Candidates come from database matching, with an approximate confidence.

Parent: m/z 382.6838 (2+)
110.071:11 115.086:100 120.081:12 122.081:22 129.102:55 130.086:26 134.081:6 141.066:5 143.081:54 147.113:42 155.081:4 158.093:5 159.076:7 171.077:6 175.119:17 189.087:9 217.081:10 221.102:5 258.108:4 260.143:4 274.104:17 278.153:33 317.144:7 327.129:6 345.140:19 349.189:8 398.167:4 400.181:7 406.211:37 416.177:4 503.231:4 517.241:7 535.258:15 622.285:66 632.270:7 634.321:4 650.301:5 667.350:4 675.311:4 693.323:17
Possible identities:
1. AASEGAMK - very strong
Mods: none; Elemental formula: C30H53N9O12S; Calculated monoisotopic mass: 763.3534 Da; Precursor error: -0.5 ppm; Intensity explained: 81%; Order taken from the database: none
Fragment annotation: 115.086: a2 | 129.102: y1-18 | 130.086: y1-17 | 141.066: internal AS-18 | 143.081: b2 | 147.113: y1 | 159.076: internal AS | 189.087: internal SE-28 | 217.081: internal SE | 258.108: internal EGA | 260.143: y2-18 | 274.104: internal SEG | 278.153: y2 | 345.140: internal ASEG | 349.189: y3 | 398.167: b5-18 | 406.211: y4 | 416.177: b5 | 517.241: y5-18 | 535.258: y5 | 622.285: y6 | 675.311: y7-18 | 693.323: y7

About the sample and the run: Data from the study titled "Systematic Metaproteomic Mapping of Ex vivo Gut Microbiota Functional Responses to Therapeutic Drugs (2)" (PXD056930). Conditions of this sample: organism: human gut metagenome; material: feces (ex vivo cultured gut microbiota). Protein digestion was performed with trypsin. Acquired on Orbitrap Exploris 480 with HCD.